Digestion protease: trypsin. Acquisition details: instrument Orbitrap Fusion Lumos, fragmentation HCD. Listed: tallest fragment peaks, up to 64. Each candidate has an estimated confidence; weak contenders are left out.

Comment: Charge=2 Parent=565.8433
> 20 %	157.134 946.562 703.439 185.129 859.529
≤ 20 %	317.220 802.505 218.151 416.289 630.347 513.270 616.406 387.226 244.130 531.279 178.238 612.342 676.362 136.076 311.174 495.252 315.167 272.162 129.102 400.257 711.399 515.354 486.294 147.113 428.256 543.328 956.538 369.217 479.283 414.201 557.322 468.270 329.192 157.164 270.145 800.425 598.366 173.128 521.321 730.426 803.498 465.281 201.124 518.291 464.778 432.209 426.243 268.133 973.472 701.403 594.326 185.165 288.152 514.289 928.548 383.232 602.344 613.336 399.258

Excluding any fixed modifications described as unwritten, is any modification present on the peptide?
No, nothing to report.

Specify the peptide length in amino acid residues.
It has 12 residues.

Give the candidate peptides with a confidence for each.
ALSGVSTVVVAK [high, 99%]

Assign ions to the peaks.
y1-H2O = 129.10, y1 = 147.11, a2 = 157.13, b2 = 185.13, y2-NH3 = 201.12, y2 = 218.15, SGV internal = 244.13, b3 = 272.16, b4-H2O = 311.17, y3 = 317.22, VSTV internal = 387.23, y4-NH3 = 399.26, a5 = 400.26, y4 = 416.29, b5 = 428.26, y10-H2O²⁺ = 464.78, y10-H2O²⁺ 13C = 465.28, y5 = 515.35, y11-H2O²⁺ = 521.32, y6 = 616.41, y7 = 703.44, y8 = 802.51, y9 = 859.53, y10-H2O = 928.55, y10 = 946.56

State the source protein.
Uncharacterized protein (I4F81_003466, A0ACC3BSA1, Pyropia yezoensis), residues 1048 to 1059.

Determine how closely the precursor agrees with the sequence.
From the calculated m/z, 565.8426, an error of +1.2 ppm follows.

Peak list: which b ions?
b2, b3 and b5.